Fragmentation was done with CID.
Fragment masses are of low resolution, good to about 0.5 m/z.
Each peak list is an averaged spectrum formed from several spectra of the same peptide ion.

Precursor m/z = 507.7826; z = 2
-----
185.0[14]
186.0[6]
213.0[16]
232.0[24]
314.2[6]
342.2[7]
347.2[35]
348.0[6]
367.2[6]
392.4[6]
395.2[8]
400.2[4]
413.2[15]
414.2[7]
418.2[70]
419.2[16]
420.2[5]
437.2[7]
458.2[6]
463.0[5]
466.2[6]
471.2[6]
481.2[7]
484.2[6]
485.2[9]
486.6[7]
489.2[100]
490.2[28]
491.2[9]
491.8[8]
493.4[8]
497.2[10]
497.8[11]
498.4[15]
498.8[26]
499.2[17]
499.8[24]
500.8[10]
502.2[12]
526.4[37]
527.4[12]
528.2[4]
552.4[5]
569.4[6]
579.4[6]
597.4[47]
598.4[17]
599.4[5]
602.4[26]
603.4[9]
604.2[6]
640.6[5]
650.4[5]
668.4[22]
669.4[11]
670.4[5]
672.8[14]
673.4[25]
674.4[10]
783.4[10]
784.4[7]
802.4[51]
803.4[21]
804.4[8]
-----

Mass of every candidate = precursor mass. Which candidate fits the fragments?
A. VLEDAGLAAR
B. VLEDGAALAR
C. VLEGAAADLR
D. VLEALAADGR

D, namely VLEALAADGR. Match counts for b and y ions: 6 for A, 5 for B, 5 for C and 15 for D.

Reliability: 0.99
Peak assignments: 232.0 y2, 314.2 a3, 342.2 b3, 347.2 y3, 395.2 b4-H2O, 400.2 y4-H2O, 413.2 b4, 418.2 y4, 419.2 y4 isotope, 458.2 y9++, 471.2 y5-H2O, 489.2 y5, 490.2 y5 isotope, 498.8 precursor-H2O++, 526.4 b5, 527.4 b5 isotope, 569.4 a6, 579.4 b6-H2O, 597.4 b6, 598.4 b6 isotope, 602.4 y6, 603.4 y6 isotope, 650.4 b7-H2O, 668.4 b7, 669.4 b7 isotope, 673.4 y7, 674.4 y7 isotope, 783.4 b8, 802.4 y8, 803.4 y8 isotope